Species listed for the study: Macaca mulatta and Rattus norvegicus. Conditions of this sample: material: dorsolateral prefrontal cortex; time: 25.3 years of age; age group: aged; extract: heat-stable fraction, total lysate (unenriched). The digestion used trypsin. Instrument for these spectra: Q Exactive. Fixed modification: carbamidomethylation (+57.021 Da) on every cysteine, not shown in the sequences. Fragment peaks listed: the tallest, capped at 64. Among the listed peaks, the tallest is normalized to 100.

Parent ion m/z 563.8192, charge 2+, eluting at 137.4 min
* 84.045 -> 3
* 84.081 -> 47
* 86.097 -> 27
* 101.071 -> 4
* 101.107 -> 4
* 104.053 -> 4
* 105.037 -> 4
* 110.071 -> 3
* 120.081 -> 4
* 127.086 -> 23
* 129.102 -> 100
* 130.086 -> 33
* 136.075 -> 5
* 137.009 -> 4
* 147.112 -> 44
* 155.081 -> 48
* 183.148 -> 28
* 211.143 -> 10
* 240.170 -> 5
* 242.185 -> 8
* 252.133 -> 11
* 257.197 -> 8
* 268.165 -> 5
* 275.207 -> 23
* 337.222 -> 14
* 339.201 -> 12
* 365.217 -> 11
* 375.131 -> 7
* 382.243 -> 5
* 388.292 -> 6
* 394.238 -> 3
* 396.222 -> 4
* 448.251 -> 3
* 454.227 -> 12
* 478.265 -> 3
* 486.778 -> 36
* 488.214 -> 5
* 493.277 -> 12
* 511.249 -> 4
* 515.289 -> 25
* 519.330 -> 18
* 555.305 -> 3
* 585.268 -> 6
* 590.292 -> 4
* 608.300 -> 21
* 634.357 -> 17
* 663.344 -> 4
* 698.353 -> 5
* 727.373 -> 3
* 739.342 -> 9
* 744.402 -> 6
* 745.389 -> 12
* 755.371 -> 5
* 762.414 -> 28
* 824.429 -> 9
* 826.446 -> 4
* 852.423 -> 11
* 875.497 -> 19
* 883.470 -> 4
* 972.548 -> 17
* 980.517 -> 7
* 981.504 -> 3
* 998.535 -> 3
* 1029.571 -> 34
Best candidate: PGPLQDMLKK
ID confidence: 0.99
Next best: -
Modified residues: none | Molecular formula: C50H87N13O14S | Monoisotopic mass: 1125.6216 Da | Error: +2.0 ppm | Cleavages seen: 9 of 9 | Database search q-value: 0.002 | Source protein: Complexin-1 (CPLX1, H9FP10) | Position in protein: 125-134 | Species: Macaca mulatta | Order taken from the database: none
Annotated peaks: 84.045 (Q-NH3 immonium), 84.081 (K-NH3 immonium), 86.097 (L/I immonium), 101.071 (Q immonium), 101.107 (K immonium), 104.053 (M immonium), 127.086 (a2+), 129.102 (y1-H2O+), 130.086 (y1-NH3+), 147.112 (y1+), 155.081 (b2+), 183.148 (int. PL-CO), 211.143 (int. PL), 242.185 (int. LK), 252.133 (b3+), 257.197 (y2-H2O+), 268.165 (int. GPL), 275.207 (y2+), 337.222 (a4+), 339.201 (int. PLQ), 365.217 (b4+), 375.131 (int. QDM), 388.292 (y3+), 396.222 (int. GPLQ), 454.227 (int. PLQD), 478.265 (y8-NH3++), 486.778 (y8++), 488.214 (int. LQDM), 493.277 (b5+), 515.289 (y9++), 519.330 (y4+), 555.305 (precursor-NH3++), 585.268 (int. PLQDM), 590.292 (b6-H2O+), 608.300 (b6+), 634.357 (y5+), 698.353 (int. PLQDML), 739.342 (b7+), 744.402 (y6-H2O+), 745.389 (y6-NH3+), 762.414 (y6+), 824.429 (a8+), 852.423 (b8+), 875.497 (y7+), 972.548 (y8+), 980.517 (b9+), 1029.571 (y9+)